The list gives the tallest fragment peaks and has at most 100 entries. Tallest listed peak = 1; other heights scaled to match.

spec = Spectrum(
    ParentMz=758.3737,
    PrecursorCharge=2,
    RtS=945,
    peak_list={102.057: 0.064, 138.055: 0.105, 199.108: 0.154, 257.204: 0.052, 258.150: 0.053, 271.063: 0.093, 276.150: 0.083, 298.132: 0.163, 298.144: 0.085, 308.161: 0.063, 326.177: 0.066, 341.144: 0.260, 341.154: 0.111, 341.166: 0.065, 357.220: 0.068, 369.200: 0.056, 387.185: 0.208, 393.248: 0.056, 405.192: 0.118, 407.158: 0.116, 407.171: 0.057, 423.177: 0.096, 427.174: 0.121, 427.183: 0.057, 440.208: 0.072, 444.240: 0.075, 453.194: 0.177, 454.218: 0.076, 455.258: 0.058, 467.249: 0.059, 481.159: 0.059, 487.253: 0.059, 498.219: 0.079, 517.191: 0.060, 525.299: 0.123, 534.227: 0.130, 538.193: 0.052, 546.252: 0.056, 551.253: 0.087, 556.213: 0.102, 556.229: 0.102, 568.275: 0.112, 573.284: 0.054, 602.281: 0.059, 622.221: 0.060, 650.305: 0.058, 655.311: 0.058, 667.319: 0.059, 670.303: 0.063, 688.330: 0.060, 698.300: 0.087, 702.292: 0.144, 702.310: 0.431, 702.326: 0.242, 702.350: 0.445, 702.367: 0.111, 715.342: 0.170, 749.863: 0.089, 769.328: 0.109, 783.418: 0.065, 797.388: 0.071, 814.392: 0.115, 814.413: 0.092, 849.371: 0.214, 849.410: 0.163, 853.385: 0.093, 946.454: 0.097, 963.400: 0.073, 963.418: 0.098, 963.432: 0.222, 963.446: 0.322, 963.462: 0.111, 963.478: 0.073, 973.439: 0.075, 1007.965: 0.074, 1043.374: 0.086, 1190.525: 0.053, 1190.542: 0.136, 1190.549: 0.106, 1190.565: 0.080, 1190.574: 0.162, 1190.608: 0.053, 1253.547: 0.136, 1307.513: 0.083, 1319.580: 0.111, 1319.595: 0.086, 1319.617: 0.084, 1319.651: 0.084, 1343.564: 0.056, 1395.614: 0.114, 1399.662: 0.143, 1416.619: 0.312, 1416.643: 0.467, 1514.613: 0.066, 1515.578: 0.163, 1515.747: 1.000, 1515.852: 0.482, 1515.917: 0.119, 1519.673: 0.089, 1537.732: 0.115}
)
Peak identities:
m/z 276.15: y2+ +EK
m/z 405.19: y3+ +E
m/z 702.33: y6+ +PAE
m/z 849.41: y7+ +F
m/z 963.45: y8+ +N
m/z 1190.57: y10+ +NI
m/z 1319.62: y11+ +E
m/z 1416.64: y12+ +P
m/z 326.18: b3+ +VPE
m/z 440.21: b4+ +N
m/z 814.41: b7+ +INF
m/z 258.15: y2-H2O+
m/z 387.19: y3-H2O+
m/z 1399.66: y12-NH3+
m/z 308.16: b3-H2O+
m/z 650.31: b6-NH3+
m/z 797.39: b7-NH3+
m/z 749.86: precursor-NH3++
Match: VPENINFPAEEEK - very high, 99%
Mods: none
Calculated mass: 1514.7253 Da
Mass error: +5.0 ppm
Matched intensity: 20%
Backbone bonds with an ion: 9 of 12
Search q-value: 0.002
Organism: Homo sapiens
Order taken from the database: P8-E10, E12-K13

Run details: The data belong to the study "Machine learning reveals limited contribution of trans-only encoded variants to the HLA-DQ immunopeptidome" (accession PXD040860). Species of origin: Homo sapiens. The analysis was done without digesting the sample with a protease. Spectra were acquired on TripleTOF 5600.